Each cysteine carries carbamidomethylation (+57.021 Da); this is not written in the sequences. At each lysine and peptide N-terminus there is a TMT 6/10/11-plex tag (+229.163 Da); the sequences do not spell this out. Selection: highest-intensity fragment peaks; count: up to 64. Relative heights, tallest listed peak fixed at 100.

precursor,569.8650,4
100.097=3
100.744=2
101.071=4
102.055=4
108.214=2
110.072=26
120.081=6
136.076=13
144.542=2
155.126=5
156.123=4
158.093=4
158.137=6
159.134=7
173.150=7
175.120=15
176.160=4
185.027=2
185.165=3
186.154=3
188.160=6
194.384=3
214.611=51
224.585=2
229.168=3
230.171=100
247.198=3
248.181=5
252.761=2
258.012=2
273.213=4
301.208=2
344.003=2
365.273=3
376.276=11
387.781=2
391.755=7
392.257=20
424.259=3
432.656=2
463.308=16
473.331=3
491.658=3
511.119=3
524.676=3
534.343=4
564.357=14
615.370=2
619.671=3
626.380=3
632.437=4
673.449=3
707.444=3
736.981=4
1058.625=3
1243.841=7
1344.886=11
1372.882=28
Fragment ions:
y_1+ +K: 376.276
y_2+ +S: 463.308
y_3+ +T: 564.357
b_5+: 1243.841
b_6+ +E: 1372.882
a_6+: 1344.886
imm. Q: 101.071
imm. E: 102.055
whole tag: 230.171
Proposed sequence: KGIKEEVQLTSK (very likely, 90%)
Molecular formula: C91[13C]16H186N20[15N]4O28; Error: +1.0 ppm; Intensity explained: 41%

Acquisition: Species: Homo sapiens. Sample details: strain: iPSC line with NKX2-1 GFP and SFTPC tdTomato reporters; material: iPSC-derived alveolar epithelial type 2 cells; genotype: doxycycline-inducible KRAS G12D in AAVS1; extract: whole proteome; tmt mix: doxycycline vs vehicle. The peptides result from digestion with trypsin. These spectra were measured on Q Exactive HF-X. Where isotope peaks gave a fragment's charge, it was converted to its singly charged m/z.